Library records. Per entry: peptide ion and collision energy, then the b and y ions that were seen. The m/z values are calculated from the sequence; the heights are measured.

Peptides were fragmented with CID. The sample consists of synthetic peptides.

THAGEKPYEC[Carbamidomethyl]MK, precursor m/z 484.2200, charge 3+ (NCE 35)
147.113: 2 y1
155.579: 1 b3++
239.114: 7 b2
278.153: 1 y2
284.117: 1 y4++
310.151: 4 b3
312.659: 1 b6++
361.185: 1 b7++
367.172: 1 b4
414.175: 10 y6++
438.184: 5 y3
478.222: 100 y7++
496.215: 3 b5
507.238: 1 b9++
567.227: 2 y4
571.254: 11 y9++
587.253: 3 b10++
606.773: 38 y10++
624.310: 3 b6
652.774: 11 b11++
675.302: 1 y11++
721.363: 1 b7
730.290: 2 y5
827.343: 5 y6
884.426: 1 b8
955.438: 1 y7
1013.469: 1 b9

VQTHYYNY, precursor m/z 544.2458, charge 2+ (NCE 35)
182.081: 29 y1
228.134: 10 b2
296.124: 26 y2
329.182: 2 b3
380.158: 1 y5++
396.687: 2 b6++
430.682: 1 y6++
453.709: 80 b7++
459.187: 9 y3
466.241: 10 b4
494.712: 5 y7++
622.251: 8 y4
629.304: 15 b5
759.310: 2 y5
792.367: 55 b6
860.357: 32 y6
906.410: 100 b7
988.416: 2 y7

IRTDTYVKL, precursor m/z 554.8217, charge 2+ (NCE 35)
260.197: 17 y2
270.192: 1 b2
294.161: 1 b5++
312.192: 1 y5++
359.265: 3 y3
371.240: 1 b3
375.693: 1 b6++
420.229: 1 y7++
425.227: 1 b7++
486.267: 15 b4
489.274: 3 b8++
498.280: 29 y8++
522.329: 2 y4
587.315: 3 b5
623.376: 8 y5
738.403: 1 y6
750.378: 21 b6
839.451: 1 y7
849.446: 100 b7
977.541: 4 b8
995.552: 1 y8

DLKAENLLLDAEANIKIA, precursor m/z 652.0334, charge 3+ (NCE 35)
203.139: 14 y2
229.118: 1 b2
279.150: 1 b5++
315.203: 1 y6++
331.234: 13 y3
336.172: 1 b6++
357.213: 1 b3
379.724: 1 y7++
392.714: 1 b7++
415.243: 1 y8++
428.250: 3 b4
444.318: 3 y4
449.256: 9 b8++
472.756: 1 y9++
505.798: 8 b9++
529.298: 3 y10++
557.293: 4 b5
558.361: 7 y5
563.311: 8 b10++
598.830: 8 b11++
629.398: 10 y6
642.382: 5 y12++
663.351: 6 b12++
671.336: 2 b6
698.870: 6 b13++
699.404: 6 y13++
755.891: 13 b14++
758.441: 6 y7
784.420: 8 b7
799.443: 1 y15++
812.433: 100 b15++
829.478: 2 y8
863.491: 2 y16++
897.504: 10 b8
920.033: 1 y17++
933.023: 72 b17++
944.505: 5 y9
1010.588: 6 b9
1057.589: 2 y10
1125.615: 3 b10
1170.673: 1 y11
1196.652: 2 b11
1283.757: 1 y12
1325.695: 1 b12
1396.732: 1 b13
1397.800: 1 y13
1510.775: 1 b14
1623.859: 4 b15

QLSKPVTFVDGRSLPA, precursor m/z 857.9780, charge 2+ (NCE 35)
242.150: 1 b2
300.192: 1 y3
329.182: 3 b3
387.224: 1 y4
457.277: 2 b4
481.259: 1 y9++
543.325: 2 y5
554.330: 1 b5
558.308: 1 b10++
581.317: 1 y11++
600.346: 73 y6
629.843: 2 y12++
653.398: 4 b6
664.870: 3 b12++
693.891: 11 y13++
708.386: 2 b13++
715.373: 18 y7
737.407: 11 y14++
754.446: 5 b7
764.928: 58 b14++
793.949: 3 y15++
813.454: 8 b15++
814.442: 19 y8
901.514: 2 b8
961.510: 13 y9
1000.583: 4 b9
1062.558: 21 y10
1115.609: 21 b10
1161.626: 3 y11
1172.631: 1 b11
1258.679: 100 y12
1328.732: 1 b12
1386.774: 2 y13
1415.764: 1 b13
1473.806: 5 y14
1528.848: 5 b14

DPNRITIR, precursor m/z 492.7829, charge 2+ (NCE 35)
175.119: 1 y1
213.087: 1 b2
242.119: 1 b4++
288.203: 1 y2
298.661: 1 b5++
327.130: 1 b3
329.722: 1 y5++
349.185: 1 b6++
386.743: 2 y6++
389.251: 1 y3
435.269: 100 y7++
502.335: 1 y4
596.315: 1 b5
658.436: 1 y5
697.363: 1 b6
772.479: 1 y6
810.447: 1 b7
869.532: 1 y7

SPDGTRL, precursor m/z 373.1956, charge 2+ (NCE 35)
132.102: 2 y1
185.092: 23 b2
281.153: 2 y5++
288.203: 3 y2
300.119: 15 b3
307.648: 8 b6++
329.680: 100 y6++
357.140: 2 b4
389.251: 4 y3
446.272: 31 y4
458.188: 1 b5
561.299: 69 y5
614.289: 2 b6
658.352: 3 y6

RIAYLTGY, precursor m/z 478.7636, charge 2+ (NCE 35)
182.081: 33 y1
239.103: 60 y2
270.192: 1 b2
309.192: 1 b5++
340.150: 49 y3
341.230: 16 b3
359.716: 1 b6++
388.227: 4 b7++
453.234: 15 y4
504.293: 16 b4
616.298: 8 y5
617.377: 67 b5
687.335: 2 y6
718.425: 100 b6
775.446: 69 b7
800.419: 1 y7

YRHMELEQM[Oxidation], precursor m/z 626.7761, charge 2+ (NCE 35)
294.112: 22 y2
320.172: 24 b2
359.160: 2 b5++
415.703: 5 b6++
423.154: 8 y3
457.231: 11 b3
467.194: 1 y7++
480.224: 15 b7++
536.238: 30 y4
544.253: 100 b8++
545.244: 5 y8++
588.271: 41 b4
665.281: 9 y5
717.314: 54 b5
796.322: 7 y6
830.398: 74 b6
933.380: 29 y7
959.440: 77 b7
1087.499: 36 b8
1089.482: 1 y8